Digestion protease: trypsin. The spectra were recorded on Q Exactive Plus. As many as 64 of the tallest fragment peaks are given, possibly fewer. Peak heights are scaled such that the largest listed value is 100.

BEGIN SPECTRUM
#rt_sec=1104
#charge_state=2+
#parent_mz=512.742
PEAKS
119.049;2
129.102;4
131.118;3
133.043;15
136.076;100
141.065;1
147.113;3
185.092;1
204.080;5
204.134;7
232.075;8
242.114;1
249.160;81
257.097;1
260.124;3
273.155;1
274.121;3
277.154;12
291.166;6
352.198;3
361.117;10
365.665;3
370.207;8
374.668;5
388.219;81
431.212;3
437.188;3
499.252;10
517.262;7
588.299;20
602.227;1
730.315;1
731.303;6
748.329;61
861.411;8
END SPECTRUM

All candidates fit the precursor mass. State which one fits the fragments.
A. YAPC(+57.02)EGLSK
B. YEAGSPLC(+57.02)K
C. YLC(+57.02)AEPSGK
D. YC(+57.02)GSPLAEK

The answer is C. Series b and y, matched ions: 3 for A, 3 for B, 12 for C and 3 for D.

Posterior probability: 0.99
Fragment matches: y1-H2O 129.102, C(cam) immonium 133.043, Y immonium 136.076, y1 147.113, int(PS) 185.092, int(C(+57.02)A-CO) 204.080, y2 204.134, int(C(+57.02)A) 232.075, int(PSG) 242.114, a2 249.160, y3-H2O 273.155, int(LC(+57.02)) 274.121, b2 277.154, y3 291.166, int(C(+57.02)AE) 361.117, y7-H2O²⁺ 365.665, y4-H2O 370.207, y7²⁺ 374.668, y4 388.219, y8²⁺ 431.212, b3 437.188, y5-H2O 499.252, y5 517.262, y6 588.299, y7-H2O 730.315, y7-NH3 731.303, y7 748.329, y8 861.411